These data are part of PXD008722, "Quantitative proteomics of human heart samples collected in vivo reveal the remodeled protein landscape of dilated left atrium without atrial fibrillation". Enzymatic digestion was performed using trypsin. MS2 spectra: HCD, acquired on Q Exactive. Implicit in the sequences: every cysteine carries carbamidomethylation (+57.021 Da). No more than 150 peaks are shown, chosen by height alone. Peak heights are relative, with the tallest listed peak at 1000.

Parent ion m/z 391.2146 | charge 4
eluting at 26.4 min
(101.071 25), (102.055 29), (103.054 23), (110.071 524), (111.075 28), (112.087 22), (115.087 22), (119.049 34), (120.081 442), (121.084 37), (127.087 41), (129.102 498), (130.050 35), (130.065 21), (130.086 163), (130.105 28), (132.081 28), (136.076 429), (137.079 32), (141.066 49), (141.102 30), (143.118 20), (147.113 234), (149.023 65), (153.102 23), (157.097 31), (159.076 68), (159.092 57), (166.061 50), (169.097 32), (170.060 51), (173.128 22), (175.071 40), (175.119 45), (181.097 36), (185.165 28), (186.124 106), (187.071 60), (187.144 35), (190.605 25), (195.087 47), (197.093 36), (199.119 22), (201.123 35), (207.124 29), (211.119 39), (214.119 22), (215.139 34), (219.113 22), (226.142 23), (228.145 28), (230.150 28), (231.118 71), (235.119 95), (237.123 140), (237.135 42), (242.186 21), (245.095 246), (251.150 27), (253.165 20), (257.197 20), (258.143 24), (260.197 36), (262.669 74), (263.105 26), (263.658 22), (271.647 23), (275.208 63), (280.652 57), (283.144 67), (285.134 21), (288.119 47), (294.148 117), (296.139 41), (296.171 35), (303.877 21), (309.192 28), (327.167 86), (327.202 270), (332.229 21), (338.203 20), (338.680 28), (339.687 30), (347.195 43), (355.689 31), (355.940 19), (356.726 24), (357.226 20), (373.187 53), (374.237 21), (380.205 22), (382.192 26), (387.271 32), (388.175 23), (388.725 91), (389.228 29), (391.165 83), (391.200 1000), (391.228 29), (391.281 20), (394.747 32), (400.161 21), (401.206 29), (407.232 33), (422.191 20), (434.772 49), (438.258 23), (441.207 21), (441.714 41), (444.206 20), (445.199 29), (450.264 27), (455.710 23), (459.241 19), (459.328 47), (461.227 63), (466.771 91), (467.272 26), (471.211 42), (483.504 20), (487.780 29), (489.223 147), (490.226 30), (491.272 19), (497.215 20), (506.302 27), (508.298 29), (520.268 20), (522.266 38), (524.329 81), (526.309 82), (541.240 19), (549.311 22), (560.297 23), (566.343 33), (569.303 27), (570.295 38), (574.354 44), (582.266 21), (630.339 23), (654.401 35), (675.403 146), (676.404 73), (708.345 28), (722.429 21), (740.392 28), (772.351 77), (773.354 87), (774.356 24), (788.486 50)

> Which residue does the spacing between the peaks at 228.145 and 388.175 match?
Delta = 160.030; match: cysteine (C) with carbamidomethylation (residue mass 160.031).

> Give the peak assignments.
102.055 [Imm-E] | 112.087 [Imm-R-NH3] | 129.102 [y1-H2O] | 130.086 [y1-NH3] | 147.113 [y1] | 211.119 [b2-NH3] | 228.145 [b2] | 257.197 [y2-H2O] | 275.208 [y2] | 338.203 [y6²⁺] | 388.175 [b3] | 394.747 [y7²⁺] | 450.264 [y8-H2O²⁺] | 459.328 [y4] | 461.227 [a4] | 471.211 [b4-H2O] | 487.780 [y9²⁺] | 489.223 [b4] | 490.226 [b4+i] | 574.354 [y5] | 675.403 [y6] | 676.404 [y6+i] | 788.486 [y7]

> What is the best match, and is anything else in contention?
1) ARCTVGEITDALKK 0.99